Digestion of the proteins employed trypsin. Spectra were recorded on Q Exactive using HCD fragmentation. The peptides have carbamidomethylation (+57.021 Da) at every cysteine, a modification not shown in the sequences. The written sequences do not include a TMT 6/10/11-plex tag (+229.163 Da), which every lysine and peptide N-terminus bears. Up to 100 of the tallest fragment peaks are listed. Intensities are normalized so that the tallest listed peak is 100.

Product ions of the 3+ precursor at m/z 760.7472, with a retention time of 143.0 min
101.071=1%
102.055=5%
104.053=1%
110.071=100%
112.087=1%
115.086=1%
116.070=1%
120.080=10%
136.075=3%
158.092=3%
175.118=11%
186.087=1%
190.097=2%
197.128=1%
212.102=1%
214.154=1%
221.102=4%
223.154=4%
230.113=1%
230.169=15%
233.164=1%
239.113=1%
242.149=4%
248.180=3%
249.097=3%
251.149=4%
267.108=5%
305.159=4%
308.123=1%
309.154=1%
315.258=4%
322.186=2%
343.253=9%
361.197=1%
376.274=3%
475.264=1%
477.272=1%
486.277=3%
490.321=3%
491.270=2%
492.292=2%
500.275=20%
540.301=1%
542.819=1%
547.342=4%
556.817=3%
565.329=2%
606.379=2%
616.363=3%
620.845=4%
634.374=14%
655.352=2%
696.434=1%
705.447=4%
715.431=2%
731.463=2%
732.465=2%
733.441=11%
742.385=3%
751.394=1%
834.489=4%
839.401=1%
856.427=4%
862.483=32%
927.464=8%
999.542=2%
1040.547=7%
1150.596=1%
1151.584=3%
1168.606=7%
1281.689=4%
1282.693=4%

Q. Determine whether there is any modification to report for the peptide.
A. No, none.

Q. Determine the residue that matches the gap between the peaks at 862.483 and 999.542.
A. Gap 137.059: histidine (H), residue mass 137.059.

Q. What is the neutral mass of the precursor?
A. 2279.220 Da. Working: subtract the proton mass 1.00728 from the m/z, then multiply by 3.

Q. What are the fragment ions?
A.
  175.118 y1
  322.186 y2
  492.292 y4
  655.352 y5
  742.385 y6
  856.427 y7
  927.464 y8
  1040.547 y9
  1168.606 y10
  1281.689 y11
  343.253 b1
  490.321 b2
  547.342 b3
  634.374 b4
  733.441 b5
  862.483 b6
  999.542 b7
  500.275 b7^2
  556.817 b8^2
  620.845 b9^2
  158.092 y1-NH3
  305.159 y2-NH3
  475.264 y4-NH3
  839.401 y7-NH3
  1150.596 y10-H2O
  1151.584 y10-NH3
  616.363 b4-H2O
  715.431 b5-H2O
  491.270 b7-H2O^2
  315.258 a1
  606.379 a4
  705.447 a5
  834.489 a6
  186.087 int. AN
  214.154 int. LQ-CO
  223.154 int. HL-CO
  239.113 int. EH-CO
  242.149 int. LQ
  249.097 int. EH-H2O
  251.149 int. HL
  267.108 int. EH
  308.123 int. SYG
  101.071 imm Q
  102.055 imm E
  110.071 imm H
  112.087 imm R-NH3
  120.080 imm F
  136.075 imm Y
  230.169 cleaved tag
  1282.693 y11 isotope

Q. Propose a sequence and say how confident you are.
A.
#1 LFGSVEHLQLANSYGLFR	secure, 99%

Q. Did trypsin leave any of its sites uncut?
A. Missed cleavages: none.

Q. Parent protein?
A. Lipase maturation factor 2 (Lmf2, Q8C3X8), residues 438 to 455.

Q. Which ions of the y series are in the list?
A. y1, y2, y4, y5, y6, y7, y8, y9, y10 and y11.